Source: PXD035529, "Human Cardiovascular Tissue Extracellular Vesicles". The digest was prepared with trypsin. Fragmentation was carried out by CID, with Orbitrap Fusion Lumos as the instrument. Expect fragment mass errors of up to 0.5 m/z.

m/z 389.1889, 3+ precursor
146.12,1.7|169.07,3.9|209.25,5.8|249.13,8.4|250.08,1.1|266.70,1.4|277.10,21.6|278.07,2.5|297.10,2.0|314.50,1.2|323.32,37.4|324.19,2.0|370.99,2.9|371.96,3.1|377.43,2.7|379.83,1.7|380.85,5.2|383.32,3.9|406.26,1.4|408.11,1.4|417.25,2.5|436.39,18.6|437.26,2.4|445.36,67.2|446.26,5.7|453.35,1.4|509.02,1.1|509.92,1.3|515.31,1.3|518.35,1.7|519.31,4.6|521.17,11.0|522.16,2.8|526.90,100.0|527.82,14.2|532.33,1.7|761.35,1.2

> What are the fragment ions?
417.25 = y3 +RNK | 209.25 = y3^2+ | 323.32 = y5^2+ +LD | 380.85 = y6^2+ +D | 445.36 = y7^2+ +E | 526.90 = y8^2+ +M(+31.99) | 277.10 = b2 +LM(+31.99) | 521.17 = b4 +ED | 436.39 = y7-H2O^2+ | 249.13 = a2 | 383.32 = parent-H2O^3+ | 522.16 = b4 isotope

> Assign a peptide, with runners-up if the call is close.
* LM(+31.99)EDLDRNK | strong

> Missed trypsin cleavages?
Number missed: 1, directly after R7.

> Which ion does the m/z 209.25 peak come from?
m/z 209.25: y3^2+, the last 3 residues (RNK), charge 2+.

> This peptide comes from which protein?
Protein S100-A6 (S100A6, P06703, Homo sapiens), residues 56 to 64.

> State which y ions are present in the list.
y3, y5, y6, y7 and y8.